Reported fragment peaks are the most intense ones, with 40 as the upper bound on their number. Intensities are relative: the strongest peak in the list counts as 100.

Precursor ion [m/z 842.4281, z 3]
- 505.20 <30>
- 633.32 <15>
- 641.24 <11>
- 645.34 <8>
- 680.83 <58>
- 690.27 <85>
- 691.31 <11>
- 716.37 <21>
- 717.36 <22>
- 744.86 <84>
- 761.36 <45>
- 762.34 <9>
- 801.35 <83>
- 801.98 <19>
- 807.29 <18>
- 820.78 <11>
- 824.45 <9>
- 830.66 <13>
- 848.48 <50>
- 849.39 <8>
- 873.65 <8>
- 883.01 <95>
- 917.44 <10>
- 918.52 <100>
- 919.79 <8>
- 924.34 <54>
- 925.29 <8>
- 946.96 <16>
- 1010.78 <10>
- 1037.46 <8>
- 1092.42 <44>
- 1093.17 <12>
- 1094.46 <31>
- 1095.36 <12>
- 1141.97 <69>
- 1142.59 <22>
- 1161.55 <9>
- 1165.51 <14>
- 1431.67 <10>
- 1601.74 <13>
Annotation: 505.20 = y4; 633.32 = y5; 690.27 = y6; 761.36 = y7; 924.34 = y8; 1037.46 = y9; 1094.46 = y10; 1165.51 = y11; 717.36 = b4; 848.48 = b5; 1161.55 = b8; 645.34 = b9++; 680.83 = b10++; 1431.67 = b11; 716.37 = b11++; 744.86 = b12++; 1601.74 = b13; 801.35 = b13++; 883.01 = b14++; 918.52 = b15++; 946.96 = b16++; 1010.78 = b17++; 1092.42 = b18++; 1141.97 = b19++; 917.44 = a6; 691.31 = y6 isotope; 762.34 = y7 isotope; 849.39 = b5 isotope; 925.29 = y8 isotope; 1095.36 = y10 isotope
Rank 1: (tmt)-VFLQMPSEQAAGLYAGQYVHS
Probability: 99%
Modifications: a TMT 6/10/11-plex tag on the N-terminus | Calculated mass: 2524.2623 Da | Mass error: +0.1 ppm | Share of listed intensity explained: 89% | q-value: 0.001 | Protein: Collagen alpha-1(VIII) chain (COL8A1, P27658) | Species: Homo sapiens | Stretches of unproven order: V1-Q4, P6-E8, H20-S21

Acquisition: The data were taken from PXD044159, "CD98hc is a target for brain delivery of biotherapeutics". The sample was taken from Homo sapiens. The digest was prepared with trypsin. Fragmentation by CID; spectra measured on Orbitrap Fusion. Expect fragment mass errors of up to 0.5 m/z.